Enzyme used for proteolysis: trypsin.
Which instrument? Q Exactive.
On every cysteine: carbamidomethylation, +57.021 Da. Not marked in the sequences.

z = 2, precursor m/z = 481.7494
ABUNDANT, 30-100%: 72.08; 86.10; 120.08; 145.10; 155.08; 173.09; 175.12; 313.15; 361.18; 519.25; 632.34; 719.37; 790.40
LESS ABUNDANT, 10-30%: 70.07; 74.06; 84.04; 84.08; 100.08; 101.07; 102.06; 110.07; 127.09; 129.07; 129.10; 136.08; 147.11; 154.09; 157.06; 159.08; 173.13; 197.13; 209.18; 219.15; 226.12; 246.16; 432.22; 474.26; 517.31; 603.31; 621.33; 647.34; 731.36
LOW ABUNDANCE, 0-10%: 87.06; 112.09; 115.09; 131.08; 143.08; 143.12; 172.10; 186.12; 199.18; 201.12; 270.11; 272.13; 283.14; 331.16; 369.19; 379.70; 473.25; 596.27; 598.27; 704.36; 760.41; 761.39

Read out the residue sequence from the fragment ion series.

Since the precursor at m/z 481.7494 has charge 2+, its neutral mass is 961.484 Da.

The y series is read from the C-terminus and starts from water plus a proton (19.018):
y1 175.12: +156.10 = R
y ion 361.18: +186.06 = tentatively W, or A + D, or E + G, order unknown
y ion 432.22: +71.04 = A
y ion 519.25: +87.03 = S
y ion 632.34: +113.09 = L/I
y ion 719.37: +87.03 = S
y ion 790.40: +71.03 = A
What remains between the final y ion and the whole peptide (MH+)? 172.09 = tentatively A + T, order unknown

b series | from N-terminus | start H+ (1.007):
b2 173.09: +172.08 = tentatively A + T, order unknown
b4 331.16: +158.07 = tentatively A + S, or G + T, order unknown

Putting the steps together: [172.08]ASLSA[186.06]R. This is not a full sequence. Read L as L or I.

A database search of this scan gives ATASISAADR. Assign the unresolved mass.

AT weighs 172.085, for the gap of 172.08.
AD weighs 186.064, for the gap of 186.06.
Whole peptide: calculated 961.483 Da, measured 961.484.

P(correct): 0.99
Fragment matches: 74.06 (T immonium), 86.10 (L/I immonium), 112.09 (R-NH3 immonium), 115.09 (int. AA-CO), 131.08 (int. AS-CO), 143.08 (int. AA), 145.10 (a2), 155.08 (b2-H2O), 159.08 (int. AS), 173.09 (b2), 173.13 (int. SI-CO), 175.12 (y1), 201.12 (int. SI), 226.12 (b3-H2O), 313.15 (b4-H2O), 331.16 (b4), 361.18 (y3), 432.22 (y4), 519.25 (y5), 632.34 (y6), 719.37 (y7), 790.40 (y8)